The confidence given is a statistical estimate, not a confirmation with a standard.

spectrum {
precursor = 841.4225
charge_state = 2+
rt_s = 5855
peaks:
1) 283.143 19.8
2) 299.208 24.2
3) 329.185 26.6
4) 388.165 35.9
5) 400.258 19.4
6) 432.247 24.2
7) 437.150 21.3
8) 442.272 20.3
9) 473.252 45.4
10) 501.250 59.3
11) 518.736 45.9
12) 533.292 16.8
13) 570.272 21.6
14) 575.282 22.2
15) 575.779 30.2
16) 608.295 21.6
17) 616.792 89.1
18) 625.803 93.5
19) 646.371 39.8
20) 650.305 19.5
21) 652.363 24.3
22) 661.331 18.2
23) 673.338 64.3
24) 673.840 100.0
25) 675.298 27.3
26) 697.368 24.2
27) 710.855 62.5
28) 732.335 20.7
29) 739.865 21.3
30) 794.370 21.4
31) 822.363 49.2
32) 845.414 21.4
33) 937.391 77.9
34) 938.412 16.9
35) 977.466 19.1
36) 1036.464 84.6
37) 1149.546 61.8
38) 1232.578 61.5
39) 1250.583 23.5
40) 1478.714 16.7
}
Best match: VC(pam)NIC(pam)FDVLTLGGVS
Match confidence: 99%
Mods: propionamide on C2 and propionamide on C5
Theoretical neutral mass: 1680.8215 Da
Share of listed intensity explained: 45%
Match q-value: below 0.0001
Protein match: Rabankyrin-5 (ANKFY1, Q9P2R3)
Protein's organism: Homo sapiens
Order not fixed by the main ion series: V1-N3, L11-S15
Peak identities: 432.247 y5, 533.292 y6 +T, 646.371 y7 +L, 388.165 b3 +VC(pam)N, 501.250 b4 +I, 675.298 b5 +C(pam), 822.363 b6 +F, 937.391 b7 +D, 1036.464 b8 +V, 1149.546 b9 +L, 1250.583 b10 +T, 1232.578 b10-H2O, 473.252 a4, 794.370 a6, 329.185 int. TLGG, 437.150 int. C(pam)FD

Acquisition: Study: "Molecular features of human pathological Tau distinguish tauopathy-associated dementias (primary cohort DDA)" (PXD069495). Sampled organism(s): Homo sapiens. Digested with trypsin. The spectra were recorded on timsTOF Pro.